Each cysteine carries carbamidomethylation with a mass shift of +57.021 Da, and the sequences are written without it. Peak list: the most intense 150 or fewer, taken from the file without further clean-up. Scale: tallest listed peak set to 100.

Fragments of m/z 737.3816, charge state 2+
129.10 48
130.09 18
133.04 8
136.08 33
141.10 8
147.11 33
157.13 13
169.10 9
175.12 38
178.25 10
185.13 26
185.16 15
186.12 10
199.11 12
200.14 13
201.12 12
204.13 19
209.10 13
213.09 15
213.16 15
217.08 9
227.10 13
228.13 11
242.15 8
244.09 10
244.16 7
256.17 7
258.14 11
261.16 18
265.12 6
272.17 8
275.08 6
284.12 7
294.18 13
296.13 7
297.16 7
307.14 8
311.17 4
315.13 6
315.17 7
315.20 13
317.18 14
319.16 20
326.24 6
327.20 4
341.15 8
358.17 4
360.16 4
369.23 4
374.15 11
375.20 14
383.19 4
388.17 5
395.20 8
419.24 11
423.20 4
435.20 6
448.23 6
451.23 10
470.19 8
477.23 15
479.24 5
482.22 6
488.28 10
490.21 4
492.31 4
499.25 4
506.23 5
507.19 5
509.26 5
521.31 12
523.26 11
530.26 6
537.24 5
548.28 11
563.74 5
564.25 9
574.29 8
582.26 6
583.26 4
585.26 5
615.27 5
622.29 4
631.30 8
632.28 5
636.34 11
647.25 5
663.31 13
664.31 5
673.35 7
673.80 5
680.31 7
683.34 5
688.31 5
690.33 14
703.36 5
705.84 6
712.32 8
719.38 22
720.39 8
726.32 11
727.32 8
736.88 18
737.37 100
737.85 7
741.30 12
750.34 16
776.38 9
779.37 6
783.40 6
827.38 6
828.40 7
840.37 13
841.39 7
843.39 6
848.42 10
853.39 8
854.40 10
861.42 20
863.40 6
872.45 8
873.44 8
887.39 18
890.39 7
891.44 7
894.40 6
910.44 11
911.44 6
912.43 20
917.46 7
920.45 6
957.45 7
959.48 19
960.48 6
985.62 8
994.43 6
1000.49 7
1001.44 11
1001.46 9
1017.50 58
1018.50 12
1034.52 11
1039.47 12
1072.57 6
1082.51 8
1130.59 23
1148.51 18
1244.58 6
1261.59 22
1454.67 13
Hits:
- VILFNHSDEPFR | 0.99
Chemical formula: C68H100N18O19
Error: +5.0 ppm
Intensity explained: 14%
Bond coverage: 9 of 11
From protein: Deoxyuridine 5'-triphosphate nucleotidohydrolase (g.49702, A0A1B6GWW0)
Position in protein: 126-137
Residues the ladder does not order: V1-I2, P10-F11
Fragment annotation:
175.12 → y_1
419.24 → y_3
548.28 → y_4
663.31 → y_5
750.34 → y_6
887.39 → y_7
1001.44 → y_8
1148.51 → y_9
1261.59 → y_10
631.30 → y_10(2+)
213.16 → b_2
326.24 → b_3
435.20 → y_7-18(2+)
1244.58 → y_10-17
622.29 → y_10-18(2+)
185.16 → a_2
664.31 → y_5 isotope
Likely interfering peptide: LAAENICNVLNNK (2+), giving y_1 147.11, b_2 185.13, b_3 256.17, y_2 261.16, y_3 375.20, y_4 488.28, y_7 861.42

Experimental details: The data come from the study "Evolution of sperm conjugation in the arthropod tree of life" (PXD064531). Enzymatic digestion was performed using trypsin. Measured on Orbitrap Fusion Lumos.